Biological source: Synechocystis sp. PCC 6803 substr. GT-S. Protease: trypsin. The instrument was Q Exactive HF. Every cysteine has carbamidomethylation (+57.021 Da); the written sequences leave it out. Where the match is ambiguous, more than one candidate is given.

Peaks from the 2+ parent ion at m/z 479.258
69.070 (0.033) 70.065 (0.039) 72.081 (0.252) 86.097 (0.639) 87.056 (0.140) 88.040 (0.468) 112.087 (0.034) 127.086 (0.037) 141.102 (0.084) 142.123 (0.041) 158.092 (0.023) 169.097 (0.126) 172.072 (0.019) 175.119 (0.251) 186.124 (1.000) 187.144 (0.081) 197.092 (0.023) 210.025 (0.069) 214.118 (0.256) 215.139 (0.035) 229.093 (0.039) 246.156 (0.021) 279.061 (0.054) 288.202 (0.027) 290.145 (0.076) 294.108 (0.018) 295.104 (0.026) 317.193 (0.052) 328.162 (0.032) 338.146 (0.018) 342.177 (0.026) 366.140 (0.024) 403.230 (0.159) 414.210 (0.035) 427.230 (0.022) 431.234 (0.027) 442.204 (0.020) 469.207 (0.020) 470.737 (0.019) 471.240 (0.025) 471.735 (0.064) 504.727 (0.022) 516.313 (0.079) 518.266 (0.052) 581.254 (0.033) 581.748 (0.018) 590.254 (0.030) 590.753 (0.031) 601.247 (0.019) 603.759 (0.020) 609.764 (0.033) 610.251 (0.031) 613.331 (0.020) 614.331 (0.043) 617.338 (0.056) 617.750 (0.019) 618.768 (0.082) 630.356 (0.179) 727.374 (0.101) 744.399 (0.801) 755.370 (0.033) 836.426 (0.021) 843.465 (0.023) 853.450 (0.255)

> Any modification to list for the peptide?
No, there is none to report.

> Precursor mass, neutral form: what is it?
Computed: 956.501 Da. Method: (m/z − 1.00728) × 2.

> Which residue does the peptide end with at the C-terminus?
Arginine, symbol R.

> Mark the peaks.
175.119 (y1+ +R); 290.145 (y2+ +D); 403.230 (y3+ +L); 516.313 (y4+ +L); 630.356 (y5+ +N); 744.399 (y6+ +N); 843.465 (y7+ +V); 214.118 (b2+ +NV); 328.162 (b3+ +N); 442.204 (b4+ +N); 158.092 (y1-NH3+); 613.331 (y5-NH3+); 727.374 (y6-NH3+); 197.092 (b2-NH3+); 87.056 (a1+); 186.124 (a2+); 414.210 (a4+); 229.093 (internal NN); 342.177 (internal NNL); 72.081 (V immonium); 86.097 (L/I immonium); 88.040 (D immonium); 112.087 (R-NH3 immonium)

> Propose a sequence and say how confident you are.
{"NVNNLLDR": "99%"}

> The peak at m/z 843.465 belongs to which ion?
At m/z 843.465 the ion is y7+, which denotes the last 7 residues (VNNLLDR), charge 1+.

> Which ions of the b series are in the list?
b2, b3 and b4.

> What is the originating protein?
Photosystem I P700 chlorophyll a apoprotein A1 (psaA, P29254), residues 421 to 428.

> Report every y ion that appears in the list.
y1, y2, y3, y4, y5, y6 and y7.